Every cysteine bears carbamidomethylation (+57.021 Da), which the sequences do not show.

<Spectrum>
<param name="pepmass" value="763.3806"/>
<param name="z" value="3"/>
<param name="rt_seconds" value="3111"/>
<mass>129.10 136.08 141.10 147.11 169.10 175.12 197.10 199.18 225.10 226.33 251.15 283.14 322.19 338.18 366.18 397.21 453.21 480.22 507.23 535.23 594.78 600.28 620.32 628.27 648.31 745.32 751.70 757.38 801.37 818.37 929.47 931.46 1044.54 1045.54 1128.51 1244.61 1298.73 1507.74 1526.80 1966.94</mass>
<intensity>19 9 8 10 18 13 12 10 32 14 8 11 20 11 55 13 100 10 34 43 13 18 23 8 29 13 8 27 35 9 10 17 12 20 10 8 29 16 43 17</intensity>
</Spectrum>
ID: QIREEVTSTVSSSYRNEFR, 0.60 / another sequence or form, 0.40
Measured neutral mass: 2287.120 Da
Ions assigned: 175.12 is y1 +R, 322.19 is y2 +F, 283.14 is y4^2 +NE, 1244.61 is y10, 1044.54 is b9, 1966.94 is b17, 1128.51 is y9-NH3, 757.38 is prec-H2O^3, 136.08 is Imm-Y

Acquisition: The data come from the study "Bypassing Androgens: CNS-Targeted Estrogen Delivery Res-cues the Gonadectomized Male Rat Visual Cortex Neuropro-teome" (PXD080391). The sample was taken from Rattus norvegicus. Experimental condition: strain: Brown Norway; material: visual cortex; treatment: orchiectomy. Proteins were proteolysed with trypsin. Mass spectrometer used: Orbitrap Exploris 480.